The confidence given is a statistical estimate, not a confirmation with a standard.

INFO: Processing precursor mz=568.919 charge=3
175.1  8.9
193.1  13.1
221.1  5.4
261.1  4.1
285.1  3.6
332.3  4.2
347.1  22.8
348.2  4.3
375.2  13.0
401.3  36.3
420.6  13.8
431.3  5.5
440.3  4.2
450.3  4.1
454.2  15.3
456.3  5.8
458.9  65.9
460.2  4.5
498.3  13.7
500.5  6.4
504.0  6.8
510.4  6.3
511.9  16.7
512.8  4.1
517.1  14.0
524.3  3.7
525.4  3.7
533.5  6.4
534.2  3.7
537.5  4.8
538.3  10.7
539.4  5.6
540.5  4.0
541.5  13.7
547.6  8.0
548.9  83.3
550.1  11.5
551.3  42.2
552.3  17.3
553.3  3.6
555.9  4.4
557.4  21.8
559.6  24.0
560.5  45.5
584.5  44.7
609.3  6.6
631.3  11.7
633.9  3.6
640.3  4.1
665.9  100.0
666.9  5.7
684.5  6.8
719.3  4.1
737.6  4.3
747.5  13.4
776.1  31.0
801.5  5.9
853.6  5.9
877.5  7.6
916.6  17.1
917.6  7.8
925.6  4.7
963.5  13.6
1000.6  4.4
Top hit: GPGYYAPPM[+15.9949]EGEHQR 99%
Molecular formula: C74H105N21O24S
Monoisotopic mass: 1703.7362 Da
Matched intensity: 46%
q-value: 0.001
Peak identities: 175.1 y1; 440.3 y3; 500.5 y8++; 548.9 y9++; 584.5 y10++; 665.9 y11++; 747.5 y12++; 776.1 y13++; 375.2 b4; 538.3 b5; 551.3 y4-H2O; 559.6 b11-H2O++; 347.1 a4; 552.3 y4-H2O isotope

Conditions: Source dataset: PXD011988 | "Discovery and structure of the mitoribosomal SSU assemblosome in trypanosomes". The sample was obtained from Trypanosoma brucei brucei TREU927. Sample details: strain: TREU927; material: affinity-purified mitoribosomal small subunit assembly intermediate. Digestion: trypsin. MS used: LTQ Orbitrap Elite. The fragment scans are low resolution (about ±0.5 m/z).